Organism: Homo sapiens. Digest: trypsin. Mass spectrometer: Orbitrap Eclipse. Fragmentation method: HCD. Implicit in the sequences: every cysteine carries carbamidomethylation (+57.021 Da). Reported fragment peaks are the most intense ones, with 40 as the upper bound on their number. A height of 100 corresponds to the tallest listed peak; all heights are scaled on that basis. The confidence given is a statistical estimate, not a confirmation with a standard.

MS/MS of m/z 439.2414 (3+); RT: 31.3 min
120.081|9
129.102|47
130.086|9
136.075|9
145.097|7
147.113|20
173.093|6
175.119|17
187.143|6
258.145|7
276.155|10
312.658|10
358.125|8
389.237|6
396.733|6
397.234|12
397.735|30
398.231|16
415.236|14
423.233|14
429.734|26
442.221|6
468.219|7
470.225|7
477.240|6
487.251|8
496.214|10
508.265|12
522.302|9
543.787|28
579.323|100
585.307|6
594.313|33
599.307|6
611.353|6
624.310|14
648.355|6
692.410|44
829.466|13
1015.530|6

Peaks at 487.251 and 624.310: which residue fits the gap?
Gap of 137.059 observed, consistent with residue mass 137.059 for histidine (H).

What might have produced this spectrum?
KTAGEHLGVTFR
Estimated probability: 99%

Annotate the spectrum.
ion	m/z
y(1)	175.119
y(3)	423.233
y(4)	522.302
y(5)	579.323
y(6)	692.410
y(7)	829.466
y(7)^2	415.236
y(9)	1015.530
y(9)^2	508.265
y(10)^2	543.787
y(11)^2	594.313
b(5)	487.251
b(6)	624.310
b(6)^2	312.658
y(11)-H2O^2	585.307
b(5)-NH3	470.225
int TA-CO	145.097
int TA	173.093
int GVT	258.145
imm. F	120.081

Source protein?
MAGUK p55 subfamily member 2 (MPP2, Q14168), residues 169 to 180.

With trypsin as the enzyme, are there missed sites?
Yes; the enzyme missed 1, after K1.